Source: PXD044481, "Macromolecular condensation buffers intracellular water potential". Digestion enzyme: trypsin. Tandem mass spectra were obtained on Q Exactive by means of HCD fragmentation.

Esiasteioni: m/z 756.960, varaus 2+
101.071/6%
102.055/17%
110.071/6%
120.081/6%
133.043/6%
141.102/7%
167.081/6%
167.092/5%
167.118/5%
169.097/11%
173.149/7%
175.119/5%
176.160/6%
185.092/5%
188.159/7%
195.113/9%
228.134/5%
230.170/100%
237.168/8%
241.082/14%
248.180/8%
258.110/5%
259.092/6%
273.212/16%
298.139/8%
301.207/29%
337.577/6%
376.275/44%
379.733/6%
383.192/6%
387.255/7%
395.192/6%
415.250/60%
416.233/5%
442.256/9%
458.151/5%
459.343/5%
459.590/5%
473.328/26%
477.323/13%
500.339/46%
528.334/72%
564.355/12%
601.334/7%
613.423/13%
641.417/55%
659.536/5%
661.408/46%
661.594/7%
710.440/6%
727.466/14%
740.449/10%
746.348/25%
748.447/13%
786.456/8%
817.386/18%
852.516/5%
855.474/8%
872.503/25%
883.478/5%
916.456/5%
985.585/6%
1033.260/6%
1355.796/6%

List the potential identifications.
[+229.1629]-ANLLNPPSTK[+229.1629]
P(correct): 99%

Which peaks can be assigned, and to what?
230.170 (whole tag), 528.334 (b3), 415.250 (b2), 641.417 (b4), 661.408 (y4), 500.339 (a3), 376.275 (y1), 301.207 (b1), 872.503 (y6), 273.212 (a1), 477.323 (y2), 613.423 (a4), 748.447 (prec-NH3++), 564.355 (y3), 740.449 (y5-H2O), 195.113 (PP internal), 855.474 (y6-NH3), 387.255 (a2), 985.585 (y7), 379.733 (y5++), 383.192 (PPST internal), 167.081 (PS-H2O internal), 228.134 (NL internal), 852.516 (b6), 185.092 (PS internal), 167.118 (PP-CO internal)